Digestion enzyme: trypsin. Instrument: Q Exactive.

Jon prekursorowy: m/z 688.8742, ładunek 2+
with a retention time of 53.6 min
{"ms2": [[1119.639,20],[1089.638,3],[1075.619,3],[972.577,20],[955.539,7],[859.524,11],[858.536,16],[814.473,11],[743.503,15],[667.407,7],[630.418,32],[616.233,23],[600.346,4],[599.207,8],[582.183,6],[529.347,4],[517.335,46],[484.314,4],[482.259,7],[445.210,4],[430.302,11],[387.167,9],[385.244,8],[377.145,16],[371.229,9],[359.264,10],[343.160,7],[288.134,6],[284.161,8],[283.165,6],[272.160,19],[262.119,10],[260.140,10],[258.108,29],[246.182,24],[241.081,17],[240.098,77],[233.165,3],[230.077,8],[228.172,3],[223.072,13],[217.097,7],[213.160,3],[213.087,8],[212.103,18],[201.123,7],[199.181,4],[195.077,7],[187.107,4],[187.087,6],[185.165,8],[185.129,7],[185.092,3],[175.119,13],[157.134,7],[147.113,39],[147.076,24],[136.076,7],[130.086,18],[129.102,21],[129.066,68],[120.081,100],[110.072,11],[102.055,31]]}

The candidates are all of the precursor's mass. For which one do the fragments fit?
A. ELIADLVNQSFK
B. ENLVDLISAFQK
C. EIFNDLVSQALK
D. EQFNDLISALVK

D fits best. The b and y ion matches total 1 for A, 1 for B, 1 for C and 11 for D.

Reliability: 99%
Interpreted peaks: Imm-F = 120.081; b2-H2O = 240.098; y5 = 517.335; y1 = 147.113; y6 = 630.418; a1 = 102.055; b2 = 258.108; y2 = 246.182; b5-H2O = 616.233; y1-H2O = 129.102; y10 = 1119.639; y9 = 972.577; ISA internal = 272.160; y1-NH3 = 130.086; b2-NH3 = 241.081; FND internal = 377.145; y8 = 858.536; y7 = 743.503; y4 = 430.302; y3 = 359.264; FN internal = 262.119; SALV internal = 371.229; b3-H2O = 387.167; ND internal = 230.077; LISA internal = 385.244; LV-CO internal = 185.165; NDL internal = 343.160; AL-CO internal = 157.134; AL internal = 185.129; IS internal = 201.123; y9-NH3 = 955.539; y2-H2O = 228.172; LV internal = 213.160